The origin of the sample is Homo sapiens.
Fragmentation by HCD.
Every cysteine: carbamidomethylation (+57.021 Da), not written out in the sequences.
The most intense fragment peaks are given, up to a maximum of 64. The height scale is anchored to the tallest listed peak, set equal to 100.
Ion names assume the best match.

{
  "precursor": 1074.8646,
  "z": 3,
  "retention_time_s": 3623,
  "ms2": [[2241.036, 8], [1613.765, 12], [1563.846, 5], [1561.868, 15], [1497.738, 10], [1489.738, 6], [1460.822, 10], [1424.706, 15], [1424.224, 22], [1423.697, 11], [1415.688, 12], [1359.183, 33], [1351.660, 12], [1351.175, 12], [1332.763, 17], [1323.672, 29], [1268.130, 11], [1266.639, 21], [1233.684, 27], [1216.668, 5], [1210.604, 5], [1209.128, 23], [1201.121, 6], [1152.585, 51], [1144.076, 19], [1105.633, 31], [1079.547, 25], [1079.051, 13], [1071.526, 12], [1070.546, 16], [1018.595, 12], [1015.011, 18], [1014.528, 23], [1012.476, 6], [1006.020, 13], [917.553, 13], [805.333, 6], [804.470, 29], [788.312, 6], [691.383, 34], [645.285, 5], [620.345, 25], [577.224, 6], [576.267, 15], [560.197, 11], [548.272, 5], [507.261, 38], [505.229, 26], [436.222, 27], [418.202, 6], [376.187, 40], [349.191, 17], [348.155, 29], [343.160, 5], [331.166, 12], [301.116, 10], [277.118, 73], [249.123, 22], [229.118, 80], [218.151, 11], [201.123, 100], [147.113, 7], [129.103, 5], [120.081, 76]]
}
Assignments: 120.081 (Imm-F) | 129.103 (y1-H2O) | 147.113 (y1) | 201.123 (a2) | 218.151 (y2) | 229.118 (b2) | 249.123 (internal FE-CO) | 277.118 (internal FE) | 301.116 (internal AND) | 343.160 (internal NDL) | 348.155 (internal FEA) | 349.191 (y3) | 376.187 (b3) | 436.222 (y4) | 505.229 (b4) | 507.261 (y5) | 548.272 (a5) | 576.267 (b5) | 620.345 (y6) | 691.383 (y7) | 788.312 (b7-NH3) | 804.470 (y8) | 805.333 (b7) | 917.553 (y9) | 1006.020 (y19-NH3 2+) | 1014.528 (y19 2+) | 1018.595 (y10) | 1070.546 (y20-NH3 2+) | 1079.051 (y20 2+) | 1079.547 (y20 2+ isotope) | 1105.633 (y11) | 1144.076 (y21-NH3 2+) | 1152.585 (y21 2+) | 1209.128 (y22 2+) | 1216.668 (y12-NH3) | 1233.684 (y12) | 1266.639 (y23 2+) | 1323.672 (y24 2+) | 1332.763 (y13) | 1359.183 (y25 2+) | 1423.697 (y26 2+) | 1460.822 (y14) | 1561.868 (y15)
ID: DIFEANDLFENTNHTQVQSTLLALASMAK as its M+1 isotope (prob. 0.90)
Modifications: none; Formula: C140H221N37O48S; Bond coverage: 24 of 28; Source protein: Calponin-1 (CNN1, P51911); Organism: Homo sapiens; Precursor neutral mass: 3221.572 Da (M+1 peak); Residues the ladder does not order: D1-I2, N11-H14